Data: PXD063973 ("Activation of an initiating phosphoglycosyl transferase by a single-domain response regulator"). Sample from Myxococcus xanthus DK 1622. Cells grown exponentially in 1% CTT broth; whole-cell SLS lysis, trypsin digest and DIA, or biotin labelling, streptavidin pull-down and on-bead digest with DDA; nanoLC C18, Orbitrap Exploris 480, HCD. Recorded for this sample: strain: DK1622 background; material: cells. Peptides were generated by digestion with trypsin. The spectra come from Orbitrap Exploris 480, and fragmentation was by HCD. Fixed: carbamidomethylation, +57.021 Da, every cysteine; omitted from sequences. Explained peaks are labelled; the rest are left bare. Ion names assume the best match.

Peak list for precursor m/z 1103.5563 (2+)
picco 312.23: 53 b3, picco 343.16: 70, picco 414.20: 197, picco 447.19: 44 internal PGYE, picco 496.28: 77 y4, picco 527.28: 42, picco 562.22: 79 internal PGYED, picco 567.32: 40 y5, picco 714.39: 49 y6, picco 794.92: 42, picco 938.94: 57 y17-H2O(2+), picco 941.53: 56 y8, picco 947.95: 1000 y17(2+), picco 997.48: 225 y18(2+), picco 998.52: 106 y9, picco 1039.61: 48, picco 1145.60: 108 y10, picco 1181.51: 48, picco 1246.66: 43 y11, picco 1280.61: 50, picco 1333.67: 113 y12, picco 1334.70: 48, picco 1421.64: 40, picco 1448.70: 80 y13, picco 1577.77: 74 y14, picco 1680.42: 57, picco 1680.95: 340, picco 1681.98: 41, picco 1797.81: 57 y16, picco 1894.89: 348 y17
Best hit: IVVPGYEDSTFGNIFASYVK
Conf.: 99%
PTMs: none
Matched intensity: 72%
Bond coverage: 13 of 19
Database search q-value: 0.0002
From protein: Deoxyhypusine synthase family protein (MXAN_1678, Q1DBP3)
Taxon: Myxococcus xanthus
Neutral mass: 2205.098 Da
Termini: one end was not made by the enzyme
Residues whose order the peaks leave open: I1-V2, G5-Y6, N13-I14, S17-K20